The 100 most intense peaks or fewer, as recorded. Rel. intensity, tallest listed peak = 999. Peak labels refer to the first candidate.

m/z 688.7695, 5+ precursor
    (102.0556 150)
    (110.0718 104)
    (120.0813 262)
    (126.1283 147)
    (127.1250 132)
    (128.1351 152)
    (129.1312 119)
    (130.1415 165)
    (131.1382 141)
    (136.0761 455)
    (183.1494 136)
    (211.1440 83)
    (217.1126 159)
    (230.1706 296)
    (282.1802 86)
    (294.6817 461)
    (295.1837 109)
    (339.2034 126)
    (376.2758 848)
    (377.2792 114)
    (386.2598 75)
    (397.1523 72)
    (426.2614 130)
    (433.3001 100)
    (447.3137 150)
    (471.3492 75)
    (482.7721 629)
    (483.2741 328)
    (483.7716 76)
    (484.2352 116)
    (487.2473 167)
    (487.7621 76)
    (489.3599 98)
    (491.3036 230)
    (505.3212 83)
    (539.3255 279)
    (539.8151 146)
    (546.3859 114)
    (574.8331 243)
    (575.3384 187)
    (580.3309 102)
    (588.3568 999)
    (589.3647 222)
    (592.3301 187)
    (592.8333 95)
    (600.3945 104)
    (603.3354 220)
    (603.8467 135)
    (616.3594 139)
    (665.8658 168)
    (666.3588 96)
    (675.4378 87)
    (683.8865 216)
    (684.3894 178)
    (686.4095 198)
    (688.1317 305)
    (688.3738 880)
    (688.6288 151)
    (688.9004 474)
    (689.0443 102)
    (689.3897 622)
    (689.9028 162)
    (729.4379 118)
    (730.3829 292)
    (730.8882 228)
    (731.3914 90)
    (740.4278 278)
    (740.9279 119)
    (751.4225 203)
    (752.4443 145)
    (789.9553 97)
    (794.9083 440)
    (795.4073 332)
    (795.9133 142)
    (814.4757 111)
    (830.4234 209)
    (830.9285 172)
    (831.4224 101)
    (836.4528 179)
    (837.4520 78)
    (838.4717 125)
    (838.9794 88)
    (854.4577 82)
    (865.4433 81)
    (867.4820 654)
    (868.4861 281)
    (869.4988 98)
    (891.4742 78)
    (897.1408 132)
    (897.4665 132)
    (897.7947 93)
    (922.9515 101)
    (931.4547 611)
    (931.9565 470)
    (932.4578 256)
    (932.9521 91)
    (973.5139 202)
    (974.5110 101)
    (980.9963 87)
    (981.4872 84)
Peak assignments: y1 376.2758, y2 491.3036, y3 588.3568, y3 2+ 294.6817, y4 751.4225, y7 2+ 683.8865, y8 2+ 740.4278, y9 2+ 789.9553, b3 592.3301, b5 836.4528, b6 973.5139, b9 2+ 665.8658, b10 2+ 730.3829, b11 2+ 794.9083, b12 2+ 830.4234, b14 2+ 931.4547, b15 2+ 980.9963, b19 3+ 897.1408, y10-H2O 2+ 838.4717, b14-NH3 2+ 922.9515, internal PI-CO 183.1494, internal PI 211.1440, internal IK[TMT6plex] 471.3492, internal IK[TMT6plex]E 600.3945, internal IK[TMT6plex]EE 729.4379, imm E 102.0556, imm H 110.0718, imm F 120.0813, imm Y 136.0761, whole tag 230.1706, reporter ion 126.1283, reporter ion 127.1250, reporter ion 128.1351, reporter ion 129.1312, reporter ion 130.1415, reporter ion 131.1382, y3 2+ isotope 295.1837, y1 isotope 377.2792, y3 isotope 589.3647, y7 2+ isotope 684.3894, b10 2+ isotope 730.8882, b10 2+ 2nd isotope 731.3914, y8 2+ isotope 740.9279, b11 2+ isotope 795.4073, b11 2+ 2nd isotope 795.9133, b12 2+ isotope 830.9285, b5 isotope 837.4520, y10-H2O 2+ isotope 838.9794, b14 2+ isotope 931.9565, b14 2+ 2nd isotope 932.4578, b14 2+ 3rd isotope 932.9521, b6 isotope 974.5110
Interpretation: [TMT6plex]-FSQMLHPIFEEASDVIK[TMT6plex]EEYPDK[TMT6plex] - near certain
Molecular formula: C149[13C]12H246N31[15N]3O46S
Monoisotopic mass: 3438.7990 Da
Explained intensity: 56%
Protein: Endoplasmic reticulum resident protein 44 (Erp44, A6KJF6)
Protein's organism: Rattus norvegicus
Residues whose order the peaks leave open: F1-Q3, M4-L5, P7-F9, S13-D14, K17-E19

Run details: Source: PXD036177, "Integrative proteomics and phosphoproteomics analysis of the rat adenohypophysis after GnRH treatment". Sample: Rattus norvegicus. Recorded for this sample: material: adenohypophysis; multiplexed conditions: negative control and GnRH (gonadorelin) treated. Peptides were produced with trypsin as the protease. Run on Q Exactive HF, fragmented with HCD.